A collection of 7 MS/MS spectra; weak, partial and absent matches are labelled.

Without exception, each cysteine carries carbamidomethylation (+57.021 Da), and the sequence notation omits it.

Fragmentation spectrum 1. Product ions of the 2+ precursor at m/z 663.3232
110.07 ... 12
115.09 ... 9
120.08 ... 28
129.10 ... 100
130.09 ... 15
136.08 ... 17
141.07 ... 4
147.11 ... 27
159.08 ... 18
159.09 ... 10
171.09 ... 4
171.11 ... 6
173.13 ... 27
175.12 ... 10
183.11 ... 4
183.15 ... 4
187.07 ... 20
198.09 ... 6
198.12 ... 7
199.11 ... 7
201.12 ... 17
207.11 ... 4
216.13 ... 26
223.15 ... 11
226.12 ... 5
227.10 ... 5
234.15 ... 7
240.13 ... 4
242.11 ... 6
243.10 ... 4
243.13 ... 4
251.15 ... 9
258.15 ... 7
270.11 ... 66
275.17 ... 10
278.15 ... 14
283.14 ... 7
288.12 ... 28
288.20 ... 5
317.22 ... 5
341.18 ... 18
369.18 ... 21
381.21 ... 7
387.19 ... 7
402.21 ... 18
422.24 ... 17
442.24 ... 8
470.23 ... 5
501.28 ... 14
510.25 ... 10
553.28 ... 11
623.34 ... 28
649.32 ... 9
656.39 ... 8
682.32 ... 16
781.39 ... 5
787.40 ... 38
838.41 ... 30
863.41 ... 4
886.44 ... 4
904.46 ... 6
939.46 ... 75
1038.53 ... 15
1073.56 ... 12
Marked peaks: 147.11 -> y1, 275.17 -> y2, 422.24 -> y3, 553.28 -> y4, 682.32 -> y5, 781.39 -> y6, 838.41 -> y7, 939.46 -> y8, 1038.53 -> y9, 187.07 -> b2, 288.12 -> b3, 387.19 -> b4, 129.10 -> y1-H2O, 130.09 -> y1-NH3, 258.15 -> y2-NH3, 270.11 -> b3-H2O, 369.18 -> b4-H2O, 159.08 -> a2, 173.13 -> int TV-CO, 183.11 -> int TV-H2O, 201.12 -> int TV, 120.08 -> imm F
Suggested sequence: N(+0.98)ATVTGVEMFQK
Probability correct: 99%
Competing matches: none in contention
Modified residues: deamidation on N1 | Calculated monoisotopic mass: 1324.6333 Da

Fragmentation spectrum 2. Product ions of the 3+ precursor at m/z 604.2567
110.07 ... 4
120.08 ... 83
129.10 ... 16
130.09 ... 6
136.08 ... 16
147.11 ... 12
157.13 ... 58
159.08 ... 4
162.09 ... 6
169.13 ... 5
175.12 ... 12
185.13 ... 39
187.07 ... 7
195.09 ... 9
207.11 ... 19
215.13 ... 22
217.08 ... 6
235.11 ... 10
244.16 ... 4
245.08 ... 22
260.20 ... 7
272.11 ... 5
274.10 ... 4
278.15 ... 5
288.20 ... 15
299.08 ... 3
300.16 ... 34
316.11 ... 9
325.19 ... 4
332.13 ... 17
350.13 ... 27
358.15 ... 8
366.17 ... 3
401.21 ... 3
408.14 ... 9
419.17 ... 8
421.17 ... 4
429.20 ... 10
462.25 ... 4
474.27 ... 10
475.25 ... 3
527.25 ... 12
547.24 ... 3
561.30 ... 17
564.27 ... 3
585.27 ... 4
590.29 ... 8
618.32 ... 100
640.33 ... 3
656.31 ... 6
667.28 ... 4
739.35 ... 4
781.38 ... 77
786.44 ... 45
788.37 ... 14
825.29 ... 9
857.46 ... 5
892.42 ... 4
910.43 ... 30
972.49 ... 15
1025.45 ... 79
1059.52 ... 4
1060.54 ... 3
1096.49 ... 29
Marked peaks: 147.11 -> y1, 278.15 -> y2, 825.29 -> y6, 195.09 -> b2, 358.15 -> b3, 585.27 -> b5, 656.31 -> b6, 129.10 -> y1-H2O, 130.09 -> y1-NH3, 739.35 -> b7-H2O, 110.07 -> imm H, 136.08 -> imm Y
Suggested sequence: GHYLNATAGTCE(-18.01)EM(+15.99)MK
Probability correct: 15%
Competing matches: GHYLNATAGTCEE(-18.01)M(+15.99)MK (prob. 15%); GHYLNAT(-18.01)AGTCEEM(+15.99)MK (prob. 5%); something unlisted (prob. 65%)
Same sequence; the site is what is uncertain.

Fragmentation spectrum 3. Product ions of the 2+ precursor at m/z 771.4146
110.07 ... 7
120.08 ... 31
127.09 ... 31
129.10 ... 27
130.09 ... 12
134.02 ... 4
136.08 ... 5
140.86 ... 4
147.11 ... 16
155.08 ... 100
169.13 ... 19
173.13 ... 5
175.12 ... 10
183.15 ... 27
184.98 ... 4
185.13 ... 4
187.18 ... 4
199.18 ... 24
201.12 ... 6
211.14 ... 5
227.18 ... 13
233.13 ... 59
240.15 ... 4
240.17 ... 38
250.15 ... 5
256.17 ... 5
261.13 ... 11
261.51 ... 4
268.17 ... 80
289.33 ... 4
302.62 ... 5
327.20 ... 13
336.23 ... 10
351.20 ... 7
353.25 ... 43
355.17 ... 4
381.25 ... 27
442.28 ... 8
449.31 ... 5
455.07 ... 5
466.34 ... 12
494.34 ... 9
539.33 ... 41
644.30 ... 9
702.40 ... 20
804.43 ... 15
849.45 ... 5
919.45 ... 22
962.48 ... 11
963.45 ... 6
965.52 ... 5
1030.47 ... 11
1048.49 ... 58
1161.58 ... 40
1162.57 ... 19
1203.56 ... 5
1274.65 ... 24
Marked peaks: 147.11 -> y1, 804.43 -> y6, 919.45 -> y7, 1048.49 -> y8, 1161.58 -> y9, 1274.65 -> y10, 155.08 -> b2, 268.17 -> b3, 381.25 -> b4, 494.34 -> b5, 129.10 -> y1-H2O, 130.09 -> y1-NH3, 1030.47 -> y8-H2O, 250.15 -> b3-H2O, 127.09 -> a2, 240.17 -> a3, 353.25 -> a4, 466.34 -> a5, 183.15 -> int PI-CO, 199.18 -> int IL-CO, 211.14 -> int PI, 227.18 -> int IL, 110.07 -> imm H, 136.08 -> imm Y
Suggested sequence: GPILLEDYH(+15.99)LVEK
Probability correct: 70%
Competing matches: something unlisted (prob. 30%)

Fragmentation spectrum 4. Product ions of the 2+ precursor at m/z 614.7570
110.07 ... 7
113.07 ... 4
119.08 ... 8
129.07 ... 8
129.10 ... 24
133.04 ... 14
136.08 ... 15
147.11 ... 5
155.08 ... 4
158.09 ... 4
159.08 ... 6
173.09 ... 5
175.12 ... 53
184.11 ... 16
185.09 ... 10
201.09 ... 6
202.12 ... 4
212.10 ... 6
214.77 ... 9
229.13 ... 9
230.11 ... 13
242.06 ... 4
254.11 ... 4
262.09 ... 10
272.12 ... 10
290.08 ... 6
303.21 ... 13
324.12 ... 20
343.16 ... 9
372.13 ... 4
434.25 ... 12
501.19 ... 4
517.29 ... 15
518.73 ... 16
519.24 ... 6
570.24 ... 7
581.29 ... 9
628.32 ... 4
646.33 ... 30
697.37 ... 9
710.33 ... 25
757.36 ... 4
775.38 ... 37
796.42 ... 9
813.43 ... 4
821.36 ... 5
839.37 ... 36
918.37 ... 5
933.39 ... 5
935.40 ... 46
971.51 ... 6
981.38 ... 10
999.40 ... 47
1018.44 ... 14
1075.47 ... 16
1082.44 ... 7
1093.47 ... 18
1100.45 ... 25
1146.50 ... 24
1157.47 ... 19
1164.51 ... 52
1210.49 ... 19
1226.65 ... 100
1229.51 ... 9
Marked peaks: 175.12 -> y1, 303.21 -> y2, 434.25 -> y3, 581.29 -> y4, 710.33 -> y5, 839.37 -> y6, 999.40 -> y7, 1100.45 -> y8, 1157.47 -> y9, 129.07 -> b2, 230.11 -> b3, 158.09 -> y1-NH3, 517.29 -> y4-CH4SO, 646.33 -> y5-CH4SO, 775.38 -> y6-CH4SO, 821.36 -> y6-H2O, 935.40 -> y7-CH4SO, 1082.44 -> y8-H2O, 1093.47 -> y9-CH4SO, 570.24 -> y9-H2O++, 212.10 -> b3-H2O, 372.13 -> b4-H2O, 202.12 -> a3, 133.04 -> imm C(cam)
Suggested sequence: AGTCEEM(+15.99)MKR
Probability correct: 95%
Competing matches: none in contention
Modified residues: oxidation on M7 | Calculated monoisotopic mass: 1227.5046 Da | Specificity: one end was not made by the enzyme

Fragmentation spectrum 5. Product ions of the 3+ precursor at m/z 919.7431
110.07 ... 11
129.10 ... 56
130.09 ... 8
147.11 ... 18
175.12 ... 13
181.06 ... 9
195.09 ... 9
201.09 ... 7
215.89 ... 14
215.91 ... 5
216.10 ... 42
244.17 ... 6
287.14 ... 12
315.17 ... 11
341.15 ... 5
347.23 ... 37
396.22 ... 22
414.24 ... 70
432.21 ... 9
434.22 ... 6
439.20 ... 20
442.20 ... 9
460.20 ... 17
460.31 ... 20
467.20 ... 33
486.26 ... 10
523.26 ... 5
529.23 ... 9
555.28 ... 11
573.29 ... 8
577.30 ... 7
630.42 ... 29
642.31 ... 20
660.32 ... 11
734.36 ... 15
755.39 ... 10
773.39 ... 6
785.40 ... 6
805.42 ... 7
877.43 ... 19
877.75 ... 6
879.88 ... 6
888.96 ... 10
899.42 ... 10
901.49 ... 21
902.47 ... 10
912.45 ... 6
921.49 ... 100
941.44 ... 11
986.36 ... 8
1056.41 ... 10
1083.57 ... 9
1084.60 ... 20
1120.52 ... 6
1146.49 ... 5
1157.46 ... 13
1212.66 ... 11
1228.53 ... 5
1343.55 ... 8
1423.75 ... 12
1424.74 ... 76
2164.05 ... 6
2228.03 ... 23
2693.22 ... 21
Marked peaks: 147.11 -> y1, 1056.41 -> y9, 1157.46 -> y10, 1343.55 -> y12, 216.10 -> b2, 287.14 -> b3, 129.10 -> y1-H2O, 130.09 -> y1-NH3, 1120.52 -> b11-H2O, 642.31 -> b12-H2O++, 110.07 -> imm H
Suggested sequence: SQAETGEIKGHYLN(+0.98)ATAGTCEEMMK
Probability correct: 50%
Competing matches: SQAETGEIKGHYLNATAGTCEEMMK isolated at M+1 (prob. 20%); something unlisted (prob. 30%)
The extra dalton could be deamidation or an isotope peak.

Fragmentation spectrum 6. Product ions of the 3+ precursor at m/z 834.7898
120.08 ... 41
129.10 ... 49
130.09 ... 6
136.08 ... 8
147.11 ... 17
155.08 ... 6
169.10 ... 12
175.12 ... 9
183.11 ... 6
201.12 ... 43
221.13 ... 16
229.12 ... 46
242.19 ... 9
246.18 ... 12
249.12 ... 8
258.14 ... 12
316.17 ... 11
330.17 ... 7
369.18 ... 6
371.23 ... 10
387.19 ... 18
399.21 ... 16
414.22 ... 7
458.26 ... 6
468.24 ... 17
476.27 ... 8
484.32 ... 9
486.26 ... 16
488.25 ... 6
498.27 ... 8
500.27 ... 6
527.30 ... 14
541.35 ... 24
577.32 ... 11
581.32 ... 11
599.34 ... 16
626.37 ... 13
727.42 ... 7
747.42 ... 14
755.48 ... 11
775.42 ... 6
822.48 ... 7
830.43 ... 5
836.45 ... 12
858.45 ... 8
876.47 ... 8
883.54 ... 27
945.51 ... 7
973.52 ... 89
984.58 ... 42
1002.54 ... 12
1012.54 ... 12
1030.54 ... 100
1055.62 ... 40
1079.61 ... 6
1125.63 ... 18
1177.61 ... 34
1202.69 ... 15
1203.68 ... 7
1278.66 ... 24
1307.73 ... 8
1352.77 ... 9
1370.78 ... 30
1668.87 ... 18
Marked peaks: 147.11 -> y1, 246.18 -> y2, 476.27 -> y4, 577.32 -> y5, 747.42 -> y7, 876.47 -> y8, 973.52 -> y9, 1030.54 -> y10, 1177.61 -> y11, 1278.66 -> y12, 229.12 -> b2, 330.17 -> b3, 387.19 -> b4, 486.26 -> b5, 599.34 -> b6, 1012.54 -> b10, 1125.63 -> b11, 129.10 -> y1-H2O, 130.09 -> y1-NH3, 458.26 -> y4-H2O, 858.45 -> y8-H2O, 369.18 -> b4-H2O, 468.24 -> b5-H2O, 581.32 -> b6-H2O, 498.27 -> b10-NH3++, 1307.73 -> b13-H2O, 201.12 -> a2, 155.08 -> int PG, 221.13 -> int TF-CO, 242.19 -> int IK, 249.12 -> int TF, 258.14 -> int TGV, 371.23 -> int TGVI, 399.21 -> int PGMI, 414.22 -> int KPGM, 120.08 -> imm F
Suggested sequence: VETGVIKPGMIVTFGPT(+27.99)GLTTEVK
Probability correct: 85%
Competing matches: something unlisted (prob. 15%)
Modified residues: formylation on T17 | Calculated monoisotopic mass: 2501.3451 Da

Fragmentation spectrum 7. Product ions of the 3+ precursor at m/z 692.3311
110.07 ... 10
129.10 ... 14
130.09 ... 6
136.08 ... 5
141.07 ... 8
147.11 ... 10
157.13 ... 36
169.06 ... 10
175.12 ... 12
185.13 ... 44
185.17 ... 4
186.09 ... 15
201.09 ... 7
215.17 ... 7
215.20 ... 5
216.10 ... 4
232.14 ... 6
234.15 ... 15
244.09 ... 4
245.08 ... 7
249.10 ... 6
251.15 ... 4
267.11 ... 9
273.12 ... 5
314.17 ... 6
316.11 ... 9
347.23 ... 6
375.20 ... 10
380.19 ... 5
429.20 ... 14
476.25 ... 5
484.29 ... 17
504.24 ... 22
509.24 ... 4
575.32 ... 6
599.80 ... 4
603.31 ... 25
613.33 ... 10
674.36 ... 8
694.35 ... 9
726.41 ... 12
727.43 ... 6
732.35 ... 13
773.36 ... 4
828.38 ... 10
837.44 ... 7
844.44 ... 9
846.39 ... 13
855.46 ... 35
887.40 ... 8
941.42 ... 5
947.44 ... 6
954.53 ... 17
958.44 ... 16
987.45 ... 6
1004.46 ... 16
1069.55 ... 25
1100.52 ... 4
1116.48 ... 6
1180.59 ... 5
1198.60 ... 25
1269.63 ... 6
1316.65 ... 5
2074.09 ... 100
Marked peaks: 175.12 -> y1, 375.20 -> y3, 504.24 -> y4, 603.31 -> y5, 732.35 -> y6, 846.39 -> y7, 947.44 -> y8, 1004.46 -> y9, 1316.65 -> y13, 186.09 -> b2, 273.12 -> b3, 887.40 -> b9, 958.44 -> b10, 828.38 -> y7-H2O, 987.45 -> y9-NH3, 1100.52 -> y10-NH3, 169.06 -> b2-NH3, 941.42 -> b10-NH3, 429.20 -> int EVEA, 110.07 -> imm H, 136.08 -> imm Y
Suggested sequence: ANSYSVHGAALGTNEVEAT(+27.99)R
Probability correct: 85%
Competing matches: something unlisted (prob. 15%)
Modified residues: formylation on T19 | Calculated monoisotopic mass: 2073.9716 Da

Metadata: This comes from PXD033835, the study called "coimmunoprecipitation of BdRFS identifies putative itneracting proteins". Sampled organism(s): Brachypodium distachyon. The study looks for proteins that interact with the Brachypodium distachyon Regulator of Stress and Flowering protein (BdRFS) in healthy leaf tissue. An N-terminally His-SUMO-tagged BdRFS, truncated by its first 45 residues to make it soluble, was used as bait for co-immunoprecipitation, and the eluted proteins were identified by LC-MS/MS. Peptides were generated by digestion with trypsin. Source instrument: Q Exactive HF. These are deconvoluted peaks, so an ion of higher charge, the precursor included, can appear at its 1+ m/z.